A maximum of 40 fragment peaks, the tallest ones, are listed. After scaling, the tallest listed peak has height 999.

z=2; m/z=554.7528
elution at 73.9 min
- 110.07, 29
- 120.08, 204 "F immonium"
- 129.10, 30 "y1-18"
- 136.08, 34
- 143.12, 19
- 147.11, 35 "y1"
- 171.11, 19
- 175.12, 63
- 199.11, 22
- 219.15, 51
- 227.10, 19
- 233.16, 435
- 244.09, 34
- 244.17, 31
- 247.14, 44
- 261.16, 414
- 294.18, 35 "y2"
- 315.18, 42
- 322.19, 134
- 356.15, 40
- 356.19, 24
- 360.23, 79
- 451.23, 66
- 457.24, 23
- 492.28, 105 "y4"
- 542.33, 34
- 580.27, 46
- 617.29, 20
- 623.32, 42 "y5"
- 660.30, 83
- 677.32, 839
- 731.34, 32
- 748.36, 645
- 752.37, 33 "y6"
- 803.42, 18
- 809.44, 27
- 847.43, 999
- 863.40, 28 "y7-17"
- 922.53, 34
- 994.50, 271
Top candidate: (+42.01)-ADQEMPTFK
Estimated confidence: strong
Close rivals: n/a
Modifications: acetylation on the N-terminus | Mass error: +0.3 ppm | Cleavages seen: 5 of 8 | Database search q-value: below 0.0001 | Order taken from the database: A1-Q3, P6-T7
Likely also present: IFVAPEEFR (2+), giving 175.12: y1 | 261.16: b2 | 322.19: y2 | 360.23: b3 | 451.23: y3 | 580.27: y4 | 677.32: y5 | 748.36: y6 | 847.43: y7 | 994.50: y8

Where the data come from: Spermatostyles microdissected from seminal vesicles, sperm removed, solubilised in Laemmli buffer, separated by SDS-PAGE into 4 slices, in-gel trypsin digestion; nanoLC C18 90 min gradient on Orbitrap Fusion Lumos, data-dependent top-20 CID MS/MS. Conditions of this sample: organism: Cuerna striata; material: spermatostyles (pooled from several males); extract: SDS-PAGE gel slice, in-gel tryptic digest; fraction: gel slice 3. The digest was prepared with trypsin. Instrument: Orbitrap Fusion Lumos.